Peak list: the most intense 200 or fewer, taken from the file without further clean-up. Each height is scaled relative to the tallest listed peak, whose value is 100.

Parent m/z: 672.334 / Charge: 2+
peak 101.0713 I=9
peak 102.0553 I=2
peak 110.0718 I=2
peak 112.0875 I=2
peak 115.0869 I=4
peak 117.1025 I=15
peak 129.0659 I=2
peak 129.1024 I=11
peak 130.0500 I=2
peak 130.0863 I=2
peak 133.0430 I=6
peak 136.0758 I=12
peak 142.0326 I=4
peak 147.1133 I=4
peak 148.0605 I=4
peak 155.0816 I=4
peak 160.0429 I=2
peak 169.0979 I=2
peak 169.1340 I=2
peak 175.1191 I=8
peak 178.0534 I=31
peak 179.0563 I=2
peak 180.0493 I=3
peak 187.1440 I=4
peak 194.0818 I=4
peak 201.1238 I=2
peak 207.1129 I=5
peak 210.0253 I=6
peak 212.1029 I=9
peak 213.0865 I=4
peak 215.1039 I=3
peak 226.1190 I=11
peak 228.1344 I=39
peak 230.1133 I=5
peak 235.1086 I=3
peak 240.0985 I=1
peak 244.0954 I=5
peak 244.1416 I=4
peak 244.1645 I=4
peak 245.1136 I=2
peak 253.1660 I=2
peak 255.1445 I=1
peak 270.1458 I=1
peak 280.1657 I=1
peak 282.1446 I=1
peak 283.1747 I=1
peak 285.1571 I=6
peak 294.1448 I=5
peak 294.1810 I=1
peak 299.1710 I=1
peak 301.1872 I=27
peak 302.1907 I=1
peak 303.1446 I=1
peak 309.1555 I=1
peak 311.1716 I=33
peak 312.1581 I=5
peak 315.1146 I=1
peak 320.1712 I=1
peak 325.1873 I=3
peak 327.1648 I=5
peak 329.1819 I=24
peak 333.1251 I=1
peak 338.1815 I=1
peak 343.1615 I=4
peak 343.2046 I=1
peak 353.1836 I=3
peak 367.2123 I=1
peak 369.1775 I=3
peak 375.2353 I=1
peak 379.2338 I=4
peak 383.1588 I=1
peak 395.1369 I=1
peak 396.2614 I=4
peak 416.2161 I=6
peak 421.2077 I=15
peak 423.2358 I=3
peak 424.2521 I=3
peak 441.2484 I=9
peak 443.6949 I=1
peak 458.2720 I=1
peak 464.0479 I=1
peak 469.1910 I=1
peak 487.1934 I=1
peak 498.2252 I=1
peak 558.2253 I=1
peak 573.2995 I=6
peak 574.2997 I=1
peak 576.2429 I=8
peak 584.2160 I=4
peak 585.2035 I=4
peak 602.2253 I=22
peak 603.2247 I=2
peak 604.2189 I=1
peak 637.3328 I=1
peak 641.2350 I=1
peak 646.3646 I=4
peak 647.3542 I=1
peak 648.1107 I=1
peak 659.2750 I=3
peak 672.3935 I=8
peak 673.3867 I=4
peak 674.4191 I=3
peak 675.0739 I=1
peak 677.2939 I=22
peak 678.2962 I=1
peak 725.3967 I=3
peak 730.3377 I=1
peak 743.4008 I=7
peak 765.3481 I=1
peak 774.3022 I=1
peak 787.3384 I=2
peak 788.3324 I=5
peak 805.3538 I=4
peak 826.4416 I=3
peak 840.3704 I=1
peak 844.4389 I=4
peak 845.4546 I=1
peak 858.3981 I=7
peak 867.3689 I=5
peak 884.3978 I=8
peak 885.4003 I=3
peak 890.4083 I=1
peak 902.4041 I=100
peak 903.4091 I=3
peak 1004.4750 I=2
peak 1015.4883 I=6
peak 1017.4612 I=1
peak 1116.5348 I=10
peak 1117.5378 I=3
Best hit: VQTLPQTC[+57.0215]DGPK
ID confidence: confident
Organism: Bos taurus; Neutral mass: 1342.653 Da; Order taken from the database: V1-Q2
Explained peaks:
147.1133: y1
244.1645: y2
301.1872: y3
416.2161: y4
576.2429: y5
677.2939: y6
805.3538: y7
902.4041: y8
1015.4883: y9
1116.5348: y10
228.1344: b2
329.1819: b3
129.1024: y1-H2O
130.0863: y1-NH3
283.1747: y3-H2O
659.2750: y6-H2O
787.3384: y7-H2O
788.3324: y7-NH3
884.3978: y8-H2O
311.1716: b3-H2O
312.1581: b3-NH3
424.2521: b4-H2O
155.0816: int GP
212.1029: int QT-H2O
226.1190: int PQ
230.1133: int QT
309.1555: int PQT-H2O
327.1648: int PQT
487.1934: int PQTC[+57.0215]
602.2253: int PQTC[+57.0215]D
101.0713: Q immonium
133.0430: C(cam) immonium
302.1907: y3 isotope
603.2247: int PQTC[+57.0215]D isotope
678.2962: y6 isotope
885.4003: y8-H2O isotope
903.4091: y8 isotope
1117.5378: y10 isotope

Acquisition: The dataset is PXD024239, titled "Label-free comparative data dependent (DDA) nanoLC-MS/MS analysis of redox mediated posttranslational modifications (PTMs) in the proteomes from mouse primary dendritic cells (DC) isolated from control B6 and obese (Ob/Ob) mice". The material is from Mus musculus. Proteins were proteolysed with trypsin. Spectrometer: Q Exactive HF.